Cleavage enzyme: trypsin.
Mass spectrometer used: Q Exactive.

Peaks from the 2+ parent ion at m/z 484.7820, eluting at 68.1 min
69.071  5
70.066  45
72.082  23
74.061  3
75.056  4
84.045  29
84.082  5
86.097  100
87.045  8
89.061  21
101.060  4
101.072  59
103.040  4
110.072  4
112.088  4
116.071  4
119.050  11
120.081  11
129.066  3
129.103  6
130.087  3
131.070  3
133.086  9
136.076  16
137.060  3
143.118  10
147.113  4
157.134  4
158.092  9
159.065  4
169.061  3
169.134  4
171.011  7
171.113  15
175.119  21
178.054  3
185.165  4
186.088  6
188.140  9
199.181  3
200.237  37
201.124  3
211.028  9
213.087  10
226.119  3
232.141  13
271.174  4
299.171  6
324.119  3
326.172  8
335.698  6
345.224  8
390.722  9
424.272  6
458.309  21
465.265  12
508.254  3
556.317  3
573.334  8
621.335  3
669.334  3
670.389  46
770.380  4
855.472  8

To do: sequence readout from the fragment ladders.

Precursor (2+) at m/z 484.7820: neutral mass 967.549 Da.

Reading the y ions from the C-terminus, with water plus a proton (19.018) as the start:
y1 175.119: +156.101 = R
y2 232.141: +57.022 = G
y3 345.224: +113.083 = L/I
y4 458.309: +113.085 = L/I
y5 573.334: +115.025 = D
y6 670.389: +97.055 = P
y8 855.472: +185.083 = a gap (could be A + N, or G + Q, in either order)
Taking the last y ion from MH+ leaves 113.08 = L/I

b ladder from the N-terminus, baseline proton = 1.007:
b2 171.113: +170.106 = a gap (could be A + V, or G + L/I, in either order)
b3 299.171: +128.058 = Q

Across the two ladders, b 171.113 to the complement of y 855.472: 57.02 = G

Record: peptide IGQPDLLGR, matched; mass 967.545 Da, calculated. The masses do not tell L from I, so that choice is not read from the ladders.

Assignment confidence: 0.99
Fragment matches: {"175.119": "y1", "232.141": "y2", "345.224": "y3", "458.309": "y4", "573.334": "y5", "670.389": "y6", "335.698": "y6++", "855.472": "y8", "171.113": "b2", "299.171": "b3", "158.092": "y1-NH3", "390.722": "y7-H2O++", "143.118": "a2", "271.174": "a3", "186.088": "internal-GQ", "213.087": "internal-PD", "226.119": "internal-QP", "326.172": "internal-PDL", "70.066": "Imm-P", "84.045": "Imm-Q-NH3", "86.097": "Imm-L/I", "101.072": "Imm-Q", "112.088": "Imm-R-NH3"}